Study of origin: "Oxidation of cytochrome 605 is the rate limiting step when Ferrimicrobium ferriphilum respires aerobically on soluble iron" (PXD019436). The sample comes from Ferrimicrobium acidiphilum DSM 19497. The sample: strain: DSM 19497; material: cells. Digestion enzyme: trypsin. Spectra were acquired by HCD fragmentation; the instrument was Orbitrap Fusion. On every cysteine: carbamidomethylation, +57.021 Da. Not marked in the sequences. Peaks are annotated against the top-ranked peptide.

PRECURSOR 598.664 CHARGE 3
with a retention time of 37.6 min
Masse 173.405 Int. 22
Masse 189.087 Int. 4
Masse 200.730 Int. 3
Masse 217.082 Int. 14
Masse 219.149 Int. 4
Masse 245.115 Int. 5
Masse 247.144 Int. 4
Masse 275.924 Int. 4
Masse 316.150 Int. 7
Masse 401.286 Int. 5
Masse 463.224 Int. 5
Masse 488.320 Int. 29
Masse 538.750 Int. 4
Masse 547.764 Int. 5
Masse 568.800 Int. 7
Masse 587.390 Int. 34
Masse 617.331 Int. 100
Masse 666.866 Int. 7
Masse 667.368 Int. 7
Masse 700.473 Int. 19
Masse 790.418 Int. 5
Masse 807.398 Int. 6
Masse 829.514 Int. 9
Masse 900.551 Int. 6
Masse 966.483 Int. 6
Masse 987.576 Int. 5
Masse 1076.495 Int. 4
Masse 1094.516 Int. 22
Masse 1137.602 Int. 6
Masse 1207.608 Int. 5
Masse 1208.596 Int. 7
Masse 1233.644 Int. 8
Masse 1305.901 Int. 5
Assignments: {"y3 +LIR": 401.29, "y4 +S": 488.32, "y5 +V": 587.39, "y6 +L": 700.47, "y7 +E": 829.51, "y8 +A": 900.55, "y9 +S": 987.58, "b7": 807.40, "b10 +SAE": 1094.52, "b10²⁺": 547.76, "b11 +L": 1207.61, "b10-H2O": 1076.50, "b10-H2O²⁺": 538.75}
Peptide matches: {"ELEHGQLSAELVSLIR": 0.90}
Modified residues: none | Formula: C78H132N22O26 | Calculated monoisotopic mass: 1792.9683 Da | Share of listed intensity explained: 40% | Bond coverage: 7 of 15 | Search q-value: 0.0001 | Protein match: Chromosome partition protein Smc (smc3, A0A0D8FR47) | Protein's organism: Ferrimicrobium acidiphilum | Observed mass: 1792.970 Da | Stretches of unproven order: E1-L7, L14-R16